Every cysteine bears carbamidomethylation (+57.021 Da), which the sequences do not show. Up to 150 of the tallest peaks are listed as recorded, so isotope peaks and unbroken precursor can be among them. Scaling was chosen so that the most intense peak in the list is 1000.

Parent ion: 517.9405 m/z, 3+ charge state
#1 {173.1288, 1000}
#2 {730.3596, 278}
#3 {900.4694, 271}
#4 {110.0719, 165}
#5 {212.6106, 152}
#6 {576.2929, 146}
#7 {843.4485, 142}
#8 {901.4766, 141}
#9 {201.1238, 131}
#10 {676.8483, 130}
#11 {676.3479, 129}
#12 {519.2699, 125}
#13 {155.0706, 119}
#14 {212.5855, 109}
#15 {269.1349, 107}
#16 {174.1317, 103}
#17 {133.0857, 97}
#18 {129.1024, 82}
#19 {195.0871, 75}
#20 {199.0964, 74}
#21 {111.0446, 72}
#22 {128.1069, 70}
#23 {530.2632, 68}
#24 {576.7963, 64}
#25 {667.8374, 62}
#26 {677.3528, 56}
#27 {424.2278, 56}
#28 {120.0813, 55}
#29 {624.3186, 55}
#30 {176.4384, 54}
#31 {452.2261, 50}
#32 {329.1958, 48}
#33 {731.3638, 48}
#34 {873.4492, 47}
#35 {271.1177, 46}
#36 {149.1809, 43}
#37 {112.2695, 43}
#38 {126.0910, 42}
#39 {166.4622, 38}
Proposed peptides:
1. TVSIGGHGLGACLGPR - fairly confident, 90%
Calculated monoisotopic mass: 1550.7987 Da
Intensity explained: 66%
Backbone bonds with an ion: 6 of 15
Protein: Filamin-C (FLNC, Q14315)
Location: 1642-1657
Peptide ends: one end was not made by the enzyme
Order taken from the database: T1-V2, S3-I4, G5-H7, G10-L13, G14-R16
What each peak is: 110.0719 = immonium H, 173.1288 = a2, 174.1317 = a2 13C, 195.0871 = int. GH, 201.1238 = b2, 329.1958 = y3, 576.2929 = y12^2, 576.7963 = y12^2 13C, 624.3186 = y13-NH3^2, 667.8374 = y14-NH3^2, 676.3479 = y14^2, 676.8483 = y14^2 13C, 677.3528 = y14^2 13C2, 730.3596 = y7, 731.3638 = y7 13C, 843.4485 = y8, 900.4694 = y9, 901.4766 = y9 13C

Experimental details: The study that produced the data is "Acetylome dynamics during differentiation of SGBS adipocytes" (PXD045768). The sample was sourced from Homo sapiens. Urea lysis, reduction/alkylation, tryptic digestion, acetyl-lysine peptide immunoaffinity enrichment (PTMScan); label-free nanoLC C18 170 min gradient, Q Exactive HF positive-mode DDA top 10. The sample was digested using trypsin. Instrument = Q Exactive HF.